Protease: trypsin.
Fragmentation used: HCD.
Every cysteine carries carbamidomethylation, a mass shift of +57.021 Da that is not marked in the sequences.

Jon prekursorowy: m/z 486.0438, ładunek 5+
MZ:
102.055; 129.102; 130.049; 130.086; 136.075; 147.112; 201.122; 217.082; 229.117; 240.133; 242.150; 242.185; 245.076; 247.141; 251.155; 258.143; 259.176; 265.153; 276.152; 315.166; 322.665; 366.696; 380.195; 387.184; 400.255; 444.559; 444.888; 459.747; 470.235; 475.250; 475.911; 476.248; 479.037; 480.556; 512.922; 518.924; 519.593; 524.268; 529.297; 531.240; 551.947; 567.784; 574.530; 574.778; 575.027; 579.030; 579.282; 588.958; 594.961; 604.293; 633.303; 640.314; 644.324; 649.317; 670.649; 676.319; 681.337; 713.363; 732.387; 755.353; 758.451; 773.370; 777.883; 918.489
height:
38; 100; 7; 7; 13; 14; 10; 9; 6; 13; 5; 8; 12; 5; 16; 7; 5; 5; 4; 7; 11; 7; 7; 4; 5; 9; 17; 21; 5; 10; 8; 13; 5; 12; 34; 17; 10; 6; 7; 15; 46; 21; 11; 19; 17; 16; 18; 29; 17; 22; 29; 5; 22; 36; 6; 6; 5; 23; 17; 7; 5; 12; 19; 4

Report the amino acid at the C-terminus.
Lysine, K.

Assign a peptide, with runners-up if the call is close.
1) LKGTEDEVEKYSESVKEAQEK - 99%

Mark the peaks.
ion	m/z
immonium E	102.055
y1-H2O	129.102
y1-NH3	130.086
immonium Y	136.075
y1	147.112
internal-EV-CO	201.122
internal-SE	217.082
internal-EV	229.117
b2	242.185
internal-ED	245.076
y2-H2O	258.143
b5^2	265.153
y2	276.152
b6^2	322.665
y6^2	366.696
b7^2	387.184
b4	400.255
y8^2	459.747
y4	475.250
y12^3	475.911
y12^3+i	476.248
y13^3	518.924
y9^2	524.268
b5	529.297
y14^3	551.947
y10^2	567.784
y15^3	594.961
y5	604.293
y16^3	633.303
y11-H2O^2	640.314
b6	644.324
y11^2	649.317
y17^3	676.319
b12-H2O^2	681.337
y12^2	713.363
y6	732.387
b7-H2O	755.353
b7	773.370
y13^2	777.883
y8	918.489

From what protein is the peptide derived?
Tropomyosin beta chain (TPM2, P07951), residues 50 to 70.

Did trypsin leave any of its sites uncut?
No cut occurred after K2, K10 and K16, so the count is 3.